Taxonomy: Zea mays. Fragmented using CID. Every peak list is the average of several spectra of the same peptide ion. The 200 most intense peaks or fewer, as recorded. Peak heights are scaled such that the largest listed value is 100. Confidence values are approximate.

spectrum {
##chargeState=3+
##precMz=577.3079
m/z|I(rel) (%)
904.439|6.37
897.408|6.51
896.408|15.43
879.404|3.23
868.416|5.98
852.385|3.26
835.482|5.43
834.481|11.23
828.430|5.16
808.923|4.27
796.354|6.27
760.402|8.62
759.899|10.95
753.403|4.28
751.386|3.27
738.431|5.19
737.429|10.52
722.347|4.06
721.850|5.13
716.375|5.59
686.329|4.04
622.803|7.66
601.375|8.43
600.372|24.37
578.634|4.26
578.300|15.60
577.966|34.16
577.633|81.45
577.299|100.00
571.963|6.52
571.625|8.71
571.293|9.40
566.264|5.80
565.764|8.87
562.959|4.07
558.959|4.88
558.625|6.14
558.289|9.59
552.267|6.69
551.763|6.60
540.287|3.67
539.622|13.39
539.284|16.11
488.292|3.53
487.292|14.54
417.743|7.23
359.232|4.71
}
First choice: GGPSERPNTPHLQAIR (firm, 99%)
PTMs: none
Molecular formula: C73H120N26O23
Calculated mass: 1728.9020 Da
Matched intensity: 89%
Annotation:
359.23	y3
417.74	y7^2
487.29	y4
488.29	y4 isotope
539.28	y14^3
539.62	y14^3 isotope
558.29	y15^3
558.63	y15^3 isotope
558.96	y15^3 2nd isotope
565.76	b11^2
566.26	b11^2 isotope
571.29	prec-H2O^3
571.63	prec-H2O^3 isotope
571.96	prec-H2O^3 2nd isotope
577.30	prec^3
577.63	prec^3 isotope
577.97	prec^3 2nd isotope
578.30	prec^3 3rd isotope
600.37	y5
601.38	y5 isotope
686.33	b13^2
716.38	y12^2
721.85	b14^2
722.35	b14^2 isotope
737.43	y6
738.43	y6 isotope
751.39	y13-NH3^2
759.90	y13^2
760.40	y13^2 isotope
828.43	y15-NH3^2
834.48	y7
835.48	y7 isotope
868.42	a9
896.41	b9
897.41	b9 isotope